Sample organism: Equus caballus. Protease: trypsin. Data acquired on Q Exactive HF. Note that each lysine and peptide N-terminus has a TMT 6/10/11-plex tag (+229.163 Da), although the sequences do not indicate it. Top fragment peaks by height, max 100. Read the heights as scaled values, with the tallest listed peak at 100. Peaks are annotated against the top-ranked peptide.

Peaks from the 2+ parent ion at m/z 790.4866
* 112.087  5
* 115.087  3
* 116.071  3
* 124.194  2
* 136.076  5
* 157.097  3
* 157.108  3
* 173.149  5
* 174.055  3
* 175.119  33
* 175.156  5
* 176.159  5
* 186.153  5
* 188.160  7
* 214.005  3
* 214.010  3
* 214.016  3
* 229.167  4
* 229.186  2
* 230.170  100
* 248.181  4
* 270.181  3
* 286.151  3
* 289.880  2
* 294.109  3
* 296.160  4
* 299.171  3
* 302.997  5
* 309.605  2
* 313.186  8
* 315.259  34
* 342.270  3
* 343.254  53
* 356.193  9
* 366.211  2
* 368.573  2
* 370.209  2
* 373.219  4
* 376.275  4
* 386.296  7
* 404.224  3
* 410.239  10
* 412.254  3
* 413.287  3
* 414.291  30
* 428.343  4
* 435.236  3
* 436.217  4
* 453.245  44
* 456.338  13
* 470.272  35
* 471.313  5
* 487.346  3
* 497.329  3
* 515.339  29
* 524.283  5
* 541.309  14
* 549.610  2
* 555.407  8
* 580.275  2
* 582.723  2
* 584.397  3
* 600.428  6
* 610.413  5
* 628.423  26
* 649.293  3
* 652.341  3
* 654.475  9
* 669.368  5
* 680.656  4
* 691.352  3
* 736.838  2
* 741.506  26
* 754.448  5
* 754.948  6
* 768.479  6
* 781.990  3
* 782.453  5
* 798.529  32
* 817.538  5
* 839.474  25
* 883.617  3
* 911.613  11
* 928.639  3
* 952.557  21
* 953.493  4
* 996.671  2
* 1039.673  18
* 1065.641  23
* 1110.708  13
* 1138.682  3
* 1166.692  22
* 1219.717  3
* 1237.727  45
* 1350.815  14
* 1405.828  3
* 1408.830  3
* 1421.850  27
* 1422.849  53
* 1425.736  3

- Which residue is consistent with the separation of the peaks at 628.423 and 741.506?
  The gap equals 113.083 and corresponds to leucine or isoleucine (L/I), which has a residue mass of 113.084.

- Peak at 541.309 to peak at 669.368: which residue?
  Subtraction gives 128.059, which matches the residue mass of glutamine (Q) (128.059).

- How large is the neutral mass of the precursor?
  Neutral mass = 2 × (m/z − 1.00728) = 1578.959 Da.

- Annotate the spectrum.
  230.170 = whole tag, 343.254 = b1, 1237.727 = y12, 453.245 = y4-17, 470.272 = y4, 315.259 = a1, 175.119 = y1, 798.529 = b6, 414.291 = b2, 515.339 = b3, 628.423 = b4, 741.506 = b5, 839.474 = y8, 1065.641 = y10, 1166.692 = y11, 952.557 = y9, 1039.673 = b8, 541.309 = y5, 1110.708 = b9, 911.613 = b7, 410.239 = internal LQAP, 356.193 = y3-17, 313.186 = internal LQA, 386.296 = a2, 600.428 = a4, 669.368 = y6, 112.087 = imm(R-17), 610.413 = b4-18, 782.453 = y7, 524.283 = y5-17, 296.160 = internal PPT, 373.219 = y3, 487.346 = a3, 497.329 = b3-18, 883.617 = a7, 157.108 = y1-18, 412.254 = internal LGLQ, 652.341 = y6-17, 299.171 = internal GLQ, 1219.717 = y12-18, 370.209 = internal GLQA

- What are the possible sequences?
  LATLLGLQAPPTR
P(correct): 0.99